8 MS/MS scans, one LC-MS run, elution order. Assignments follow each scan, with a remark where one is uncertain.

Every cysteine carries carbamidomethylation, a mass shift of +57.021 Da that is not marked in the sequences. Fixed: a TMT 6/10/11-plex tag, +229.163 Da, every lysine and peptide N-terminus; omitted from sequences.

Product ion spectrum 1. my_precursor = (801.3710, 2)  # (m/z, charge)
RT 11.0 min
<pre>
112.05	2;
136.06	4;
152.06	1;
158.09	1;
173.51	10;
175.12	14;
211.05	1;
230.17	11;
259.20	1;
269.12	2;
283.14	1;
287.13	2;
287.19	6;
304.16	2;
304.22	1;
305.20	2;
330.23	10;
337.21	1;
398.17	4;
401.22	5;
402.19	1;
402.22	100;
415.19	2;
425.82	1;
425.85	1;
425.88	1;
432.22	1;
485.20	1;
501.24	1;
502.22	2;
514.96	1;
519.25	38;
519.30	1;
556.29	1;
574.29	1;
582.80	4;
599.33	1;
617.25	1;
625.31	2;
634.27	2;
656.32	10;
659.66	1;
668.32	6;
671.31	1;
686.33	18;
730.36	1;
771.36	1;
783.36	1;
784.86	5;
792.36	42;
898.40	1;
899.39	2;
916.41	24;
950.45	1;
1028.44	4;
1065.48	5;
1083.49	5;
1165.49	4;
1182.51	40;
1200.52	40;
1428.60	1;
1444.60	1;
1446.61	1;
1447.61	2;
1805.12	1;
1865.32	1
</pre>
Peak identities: none made
Sequence: unidentified

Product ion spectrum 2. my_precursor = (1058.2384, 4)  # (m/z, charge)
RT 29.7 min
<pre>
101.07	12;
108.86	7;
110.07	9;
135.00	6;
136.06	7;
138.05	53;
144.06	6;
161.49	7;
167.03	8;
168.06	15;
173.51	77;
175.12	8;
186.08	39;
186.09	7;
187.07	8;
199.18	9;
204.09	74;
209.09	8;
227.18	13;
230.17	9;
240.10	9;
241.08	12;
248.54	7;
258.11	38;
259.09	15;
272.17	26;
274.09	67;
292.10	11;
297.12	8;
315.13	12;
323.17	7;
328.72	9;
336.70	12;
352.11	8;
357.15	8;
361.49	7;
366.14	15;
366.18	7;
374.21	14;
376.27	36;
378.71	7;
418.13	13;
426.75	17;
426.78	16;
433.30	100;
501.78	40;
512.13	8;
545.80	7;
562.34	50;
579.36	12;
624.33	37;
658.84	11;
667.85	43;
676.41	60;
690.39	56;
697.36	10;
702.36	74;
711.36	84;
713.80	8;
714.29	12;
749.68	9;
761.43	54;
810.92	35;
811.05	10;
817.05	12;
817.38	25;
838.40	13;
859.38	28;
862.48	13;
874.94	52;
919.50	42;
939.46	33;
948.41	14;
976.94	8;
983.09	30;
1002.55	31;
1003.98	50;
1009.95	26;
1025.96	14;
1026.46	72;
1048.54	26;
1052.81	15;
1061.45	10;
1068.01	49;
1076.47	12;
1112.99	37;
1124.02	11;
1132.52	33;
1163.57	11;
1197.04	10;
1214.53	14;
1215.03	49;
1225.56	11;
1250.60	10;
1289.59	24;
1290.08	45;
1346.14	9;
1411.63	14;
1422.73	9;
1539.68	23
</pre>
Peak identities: 376.27 (y1 +K), 433.30 (y2 +G), 562.34 (y3 +E), 690.39 (y4 +Q), 761.43 (y5 +A), 862.48 (y6 +T), 919.50 (y7 +G), 1048.54 (y8 +E), 1163.57 (y9 +D), 1250.60 (y10 +S), 1002.55 (b6), 501.78 (b6^2), 624.33 (b9^2 +SSA), 667.85 (b10^2 +S), 711.36 (b11^2 +S), 874.94 (b14^2 +PTE), 939.46 (b15^2 +E), 1003.98 (b16^2 +E), 1068.01 (b17^2 +Q), 1132.52 (b18^2 +E), 1197.04 (b19^2 +Q(deam)), 1225.56 (b20^2 +G), 1290.08 (b21^2 +E), 336.70 (y4-18^2), 817.38 (y14-18^2), 658.84 (b10-18^2), 702.36 (b11-18^2), 1124.02 (b18-17^2), 187.07 (internal EG), 240.10 (internal EQ-18), 241.08 (internal EE-18), 258.11 (internal EQ), 259.09 (internal EE), 297.12 (internal QEG-18), 315.13 (internal QEG), 714.29 (internal PTEEEQ), 101.07 (Imm-Q), 230.17 (whole tag)
Sequence: KEGGGDSSASSPTEEEQEQ(deam)GEIGACSDEGTAQEGK
Assignment confidence: 0.85
Next best: none of these, probability 0.15
Mods: deamidation on Q19 | Explained intensity: 50% | Backbone bonds with an ion: 22 of 34 | Residues whose order the peaks leave open: K1-D6, S7-A9, P12-E14, I22-C25

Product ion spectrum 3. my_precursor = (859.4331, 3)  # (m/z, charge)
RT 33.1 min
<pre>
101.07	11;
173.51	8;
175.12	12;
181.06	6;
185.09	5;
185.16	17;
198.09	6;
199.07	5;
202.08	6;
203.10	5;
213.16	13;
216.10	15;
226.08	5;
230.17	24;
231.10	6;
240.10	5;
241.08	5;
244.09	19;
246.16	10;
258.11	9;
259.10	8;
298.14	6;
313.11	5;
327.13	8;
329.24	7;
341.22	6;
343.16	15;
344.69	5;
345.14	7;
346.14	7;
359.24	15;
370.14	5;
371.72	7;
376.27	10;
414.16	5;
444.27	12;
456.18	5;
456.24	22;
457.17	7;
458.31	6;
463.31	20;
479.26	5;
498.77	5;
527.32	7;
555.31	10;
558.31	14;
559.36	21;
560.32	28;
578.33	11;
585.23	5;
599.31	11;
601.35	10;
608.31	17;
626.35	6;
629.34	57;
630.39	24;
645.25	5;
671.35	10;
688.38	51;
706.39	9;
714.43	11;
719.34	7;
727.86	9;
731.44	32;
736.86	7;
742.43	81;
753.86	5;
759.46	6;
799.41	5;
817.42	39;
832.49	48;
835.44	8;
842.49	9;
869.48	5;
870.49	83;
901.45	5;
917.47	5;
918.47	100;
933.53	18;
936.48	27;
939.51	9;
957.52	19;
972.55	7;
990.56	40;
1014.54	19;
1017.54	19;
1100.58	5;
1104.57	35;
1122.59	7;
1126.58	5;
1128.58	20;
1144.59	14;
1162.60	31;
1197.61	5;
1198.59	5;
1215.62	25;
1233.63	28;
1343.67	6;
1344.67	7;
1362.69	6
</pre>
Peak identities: none made
Sequence: no reliable match

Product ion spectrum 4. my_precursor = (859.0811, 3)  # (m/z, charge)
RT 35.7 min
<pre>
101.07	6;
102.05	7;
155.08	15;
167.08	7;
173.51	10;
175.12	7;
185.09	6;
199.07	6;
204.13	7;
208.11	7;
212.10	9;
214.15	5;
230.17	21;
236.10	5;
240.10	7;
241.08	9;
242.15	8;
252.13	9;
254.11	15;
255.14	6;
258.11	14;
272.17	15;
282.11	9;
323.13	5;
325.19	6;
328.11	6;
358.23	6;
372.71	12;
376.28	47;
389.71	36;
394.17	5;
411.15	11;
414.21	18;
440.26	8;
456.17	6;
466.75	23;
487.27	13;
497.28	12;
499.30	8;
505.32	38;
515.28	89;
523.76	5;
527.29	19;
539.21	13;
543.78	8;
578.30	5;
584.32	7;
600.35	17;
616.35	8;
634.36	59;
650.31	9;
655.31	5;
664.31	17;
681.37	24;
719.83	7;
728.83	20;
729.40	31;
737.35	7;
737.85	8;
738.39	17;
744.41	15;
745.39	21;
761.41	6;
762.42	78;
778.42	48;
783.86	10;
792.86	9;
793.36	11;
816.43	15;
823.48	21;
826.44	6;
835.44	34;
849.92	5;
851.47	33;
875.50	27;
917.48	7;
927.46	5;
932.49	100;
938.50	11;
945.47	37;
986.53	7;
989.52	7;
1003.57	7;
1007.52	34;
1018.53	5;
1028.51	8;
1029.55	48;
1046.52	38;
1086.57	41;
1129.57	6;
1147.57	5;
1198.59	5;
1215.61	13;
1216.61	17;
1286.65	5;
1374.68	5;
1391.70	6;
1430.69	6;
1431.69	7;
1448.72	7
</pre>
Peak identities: 376.28 (y1 +K), 505.32 (y2 +E), 634.36 (y3 +E), 762.42 (y4 +Q), 875.50 (y5 +I), 1003.57 (y6 +Q), 358.23 (b1 +Q), 487.27 (b2 +E), 600.35 (b3 +I), 729.40 (b4 +E), 816.43 (b5 +S), 945.47 (b6 +E), 1046.52 (b7 +T), 1147.57 (b8 +T), 616.35 (y3-18), 744.41 (y4-18), 745.39 (y4-17), 372.71 (y4-18^2), 986.53 (y6-17), 927.46 (b6-18), 1028.51 (b7-18), 1129.57 (b8-18), 917.48 (a6), 1018.53 (a7), 101.07 (Imm-Q), 102.05 (Imm-E), 230.17 (whole tag)
Sequence: QEIESETTS(ph)EEQIQEEK
Assignment confidence: 0.80
Next best: QEIESETT(ph)SEEQIQEEK, probability 0.05
Positional isomers that this scan does not fully resolve.

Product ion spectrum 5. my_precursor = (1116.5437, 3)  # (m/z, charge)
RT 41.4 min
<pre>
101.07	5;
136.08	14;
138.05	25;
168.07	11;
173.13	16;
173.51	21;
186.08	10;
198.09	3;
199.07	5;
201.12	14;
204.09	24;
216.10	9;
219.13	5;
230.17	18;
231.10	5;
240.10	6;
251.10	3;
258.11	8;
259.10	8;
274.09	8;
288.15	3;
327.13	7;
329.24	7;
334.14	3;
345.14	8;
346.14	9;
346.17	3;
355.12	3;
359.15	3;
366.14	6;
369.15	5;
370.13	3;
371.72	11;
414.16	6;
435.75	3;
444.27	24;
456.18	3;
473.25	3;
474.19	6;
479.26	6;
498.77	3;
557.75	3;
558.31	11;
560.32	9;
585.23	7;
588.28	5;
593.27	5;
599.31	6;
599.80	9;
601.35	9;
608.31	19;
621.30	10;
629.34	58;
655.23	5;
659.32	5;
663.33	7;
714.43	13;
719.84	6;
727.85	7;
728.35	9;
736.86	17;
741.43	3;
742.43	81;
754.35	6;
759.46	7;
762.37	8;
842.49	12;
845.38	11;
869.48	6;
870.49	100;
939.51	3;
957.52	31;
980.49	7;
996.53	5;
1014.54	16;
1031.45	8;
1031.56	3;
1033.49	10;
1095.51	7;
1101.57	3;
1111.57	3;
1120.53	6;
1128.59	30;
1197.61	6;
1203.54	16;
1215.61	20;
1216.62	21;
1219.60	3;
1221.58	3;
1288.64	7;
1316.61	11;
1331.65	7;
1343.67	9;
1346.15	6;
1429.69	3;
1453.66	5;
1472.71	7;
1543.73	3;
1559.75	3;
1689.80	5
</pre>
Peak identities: 219.13 (y2 +LS), 1216.62 (y9), 1331.65 (y10 +D), 1689.80 (y13 +TEQ), 329.24 (b1 +V), 444.27 (b2 +D), 558.31 (b3 +N), 629.34 (b4 +A), 742.43 (b5 +L), 870.49 (b6 +Q), 957.52 (b7 +S), 1014.54 (b8 +G), 1128.59 (b9 +N), 1215.61 (b10 +S), 1343.67 (b11 +Q), 1472.71 (b12 +E), 1559.75 (b13 +S), 1288.64 (b20^2), 1346.15 (b21^2 +D), 201.12 (y2-18), 288.15 (y3-18), 939.51 (b7-18), 996.53 (b8-18), 1197.61 (b10-18), 601.35 (a4), 714.43 (a5), 842.49 (a6), 198.09 (internal QS-18), 216.10 (internal QS), 231.10 (internal TE), 240.10 (internal QE-18), 251.10 (internal YS), 258.11 (internal QE), 259.10 (internal SGN), 327.13 (internal SQE-18), 345.14 (internal SQE), 346.14 (internal SGNS), 359.15 (internal TEQ), 560.32 (internal DSK), 101.07 (Imm-Q), 136.08 (Imm-Y), 230.17 (whole tag)
Sequence: VDNALQSGNSQESVTEQDSKDSTYSLS
Assignment confidence: 0.99
Mods: only the fixed ones | Explained intensity: 59% | Backbone bonds with an ion: 19 of 26 | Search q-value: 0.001 | Cleavage: one end was not made by the enzyme | Residues whose order the peaks leave open: T15-Q17, S19-K20, S22-S25, L26-S27

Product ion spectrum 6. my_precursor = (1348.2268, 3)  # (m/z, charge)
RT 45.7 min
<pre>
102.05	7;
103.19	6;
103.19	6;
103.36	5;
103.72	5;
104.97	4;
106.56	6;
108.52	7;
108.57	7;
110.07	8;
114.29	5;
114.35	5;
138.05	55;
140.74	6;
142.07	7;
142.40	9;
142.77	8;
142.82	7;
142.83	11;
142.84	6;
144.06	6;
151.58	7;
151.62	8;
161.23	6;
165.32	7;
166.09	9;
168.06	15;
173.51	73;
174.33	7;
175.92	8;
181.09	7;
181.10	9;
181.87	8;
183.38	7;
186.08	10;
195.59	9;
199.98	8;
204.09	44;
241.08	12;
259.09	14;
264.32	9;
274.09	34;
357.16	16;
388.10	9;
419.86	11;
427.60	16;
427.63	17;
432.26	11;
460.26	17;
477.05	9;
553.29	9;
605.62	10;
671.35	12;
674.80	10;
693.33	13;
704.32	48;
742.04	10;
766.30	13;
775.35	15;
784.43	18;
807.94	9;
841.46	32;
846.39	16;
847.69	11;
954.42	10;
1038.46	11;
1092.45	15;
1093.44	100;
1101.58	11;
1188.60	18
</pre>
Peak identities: 766.30 (y6), 1093.44 (y9 +PET), 460.26 (b2 +ET), 671.35 (b4 +PN), 784.43 (b5 +L), 841.46 (b6 +G), 1101.58 (b8 +PY), 1188.60 (b9 +S), 432.26 (a2), 357.16 (internal PCV), 102.05 (Imm-E), 110.07 (Imm-H)
Sequence: ETPNLGPYSPCVLCACNGHSETCDPETGVCN(deam)CR with an M+1 precursor
Assignment confidence: 0.55
Next best: ETPNLGPYSPCVLCACN(deam)GHSETCDPETGVCNCR with an M+1 precursor, probability 0.30; none of these, probability 0.15

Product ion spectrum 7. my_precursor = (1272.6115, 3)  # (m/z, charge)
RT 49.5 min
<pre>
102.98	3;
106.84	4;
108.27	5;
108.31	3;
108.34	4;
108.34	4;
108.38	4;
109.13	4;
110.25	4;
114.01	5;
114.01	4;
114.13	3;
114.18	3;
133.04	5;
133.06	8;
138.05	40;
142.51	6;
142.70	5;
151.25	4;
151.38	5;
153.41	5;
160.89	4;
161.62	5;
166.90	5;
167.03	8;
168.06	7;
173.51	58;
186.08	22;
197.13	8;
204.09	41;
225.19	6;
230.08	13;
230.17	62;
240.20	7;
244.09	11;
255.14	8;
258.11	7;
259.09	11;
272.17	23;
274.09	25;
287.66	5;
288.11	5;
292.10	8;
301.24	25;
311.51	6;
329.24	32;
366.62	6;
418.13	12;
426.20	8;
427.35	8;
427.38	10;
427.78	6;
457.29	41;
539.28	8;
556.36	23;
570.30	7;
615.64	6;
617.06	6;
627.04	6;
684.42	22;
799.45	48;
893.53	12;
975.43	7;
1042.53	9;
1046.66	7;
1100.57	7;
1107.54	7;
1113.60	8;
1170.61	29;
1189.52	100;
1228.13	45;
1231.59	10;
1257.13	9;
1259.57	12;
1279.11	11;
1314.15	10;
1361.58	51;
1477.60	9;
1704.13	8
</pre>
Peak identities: 272.17 (y2 +PR), 1189.52 (y10), 1361.58 (y12 +GN(deam)), 329.24 (b1 +V), 457.29 (b2 +Q), 556.36 (b3 +V), 684.42 (b4 +Q), 799.45 (b5 +D), 1042.53 (b7 +NE), 1259.57 (b9 +GC), 1170.61 (b17^2), 255.14 (y2-17), 1107.54 (y18-17^2), 301.24 (a1), 1231.59 (a9), 230.08 (internal GN(deam)G), 133.04 (Imm-C(cam)), 230.17 (whole tag)
Sequence: VQVQDNEGCPVEALVKDNGN(deam)GTYSCSYVPR with an M+1 precursor
Assignment confidence: 0.80
Next best: VQVQDNEGCPVEALVKDN(deam)GNGTYSCSYVPR with an M+1 precursor, probability 0.05

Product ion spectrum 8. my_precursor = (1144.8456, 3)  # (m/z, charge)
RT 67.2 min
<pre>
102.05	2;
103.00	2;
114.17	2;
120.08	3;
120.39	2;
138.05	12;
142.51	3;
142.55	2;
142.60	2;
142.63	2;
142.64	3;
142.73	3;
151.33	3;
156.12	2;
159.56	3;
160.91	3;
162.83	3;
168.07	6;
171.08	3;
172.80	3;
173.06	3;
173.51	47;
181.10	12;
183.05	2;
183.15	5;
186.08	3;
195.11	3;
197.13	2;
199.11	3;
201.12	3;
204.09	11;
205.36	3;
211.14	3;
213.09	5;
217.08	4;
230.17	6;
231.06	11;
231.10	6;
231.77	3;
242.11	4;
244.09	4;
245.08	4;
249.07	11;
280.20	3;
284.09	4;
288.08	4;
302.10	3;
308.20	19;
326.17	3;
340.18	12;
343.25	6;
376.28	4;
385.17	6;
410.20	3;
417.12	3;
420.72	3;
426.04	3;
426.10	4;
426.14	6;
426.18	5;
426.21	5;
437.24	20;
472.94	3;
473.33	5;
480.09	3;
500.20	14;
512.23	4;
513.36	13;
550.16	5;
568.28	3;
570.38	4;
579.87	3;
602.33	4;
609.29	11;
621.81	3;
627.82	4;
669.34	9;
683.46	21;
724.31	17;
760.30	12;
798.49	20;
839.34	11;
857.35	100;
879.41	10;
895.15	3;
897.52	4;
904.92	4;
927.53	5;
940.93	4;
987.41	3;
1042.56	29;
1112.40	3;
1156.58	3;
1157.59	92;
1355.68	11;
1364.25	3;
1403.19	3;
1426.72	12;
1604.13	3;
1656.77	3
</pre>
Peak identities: 249.07 (y2 +DD), 550.16 (y5 +EGD), 760.30 (y7 +PL), 857.35 (y8 +P), 343.25 (b1 +L), 513.36 (b3 +GL), 570.38 (b4 +G), 683.46 (b5 +I), 798.49 (b6 +D), 927.53 (b7 +E), 1042.56 (b8 +D), 1157.59 (b9 +D), 1355.68 (b11 +PT), 1426.72 (b12 +A), 1656.77 (b14 +DD), 231.06 (y2-18), 839.34 (y8-18), 173.06 (internal GD), 181.10 (internal PT-18), 183.15 (internal PL-28), 195.11 (internal PP), 199.11 (internal PT), 201.12 (internal VT), 211.14 (internal PL), 213.09 (internal DP), 217.08 (internal DT), 231.10 (internal TE), 245.08 (internal DE), 288.08 (internal GDD), 302.10 (internal ADD), 308.20 (internal PPL), 340.18 (internal PLE), 385.17 (internal DPTA), 417.12 (internal EGDD), 437.24 (internal PPLE), 500.20 (internal PTADD), 512.23 (internal PLEGD), 609.29 (internal PPLEGD), 102.05 (Imm-E), 230.17 (whole tag)
Sequence: LGLGIDEDDPTADDTSAAVTEEMPPLEGDDD
Assignment confidence: 0.99
Mods: only the fixed ones | Explained intensity: 65% | Backbone bonds with an ion: 15 of 30 | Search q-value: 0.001 | Cleavage: one end was not made by the enzyme | Residues whose order the peaks leave open: G2-L3, P10-T11, T15-M23, P25-L26, E27-D29

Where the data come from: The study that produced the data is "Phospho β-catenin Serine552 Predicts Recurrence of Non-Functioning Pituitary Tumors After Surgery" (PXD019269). The sample was obtained from Homo sapiens. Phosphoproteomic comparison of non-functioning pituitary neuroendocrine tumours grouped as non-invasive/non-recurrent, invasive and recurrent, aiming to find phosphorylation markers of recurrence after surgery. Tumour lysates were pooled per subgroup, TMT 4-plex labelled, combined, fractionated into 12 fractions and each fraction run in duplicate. Conditions of this sample: material: pituitary tumour tissue; clinical group: non-functioning pituitary tumour; extract: TiO2 phosphopeptide enrichment; tmt channels: non-invasive/non-recurrent (126), invasive (127, 129), recurrent (130); fraction: bRPLC fraction 12. For digestion, trypsin was used. Run on LTQ Orbitrap, fragmented with HCD.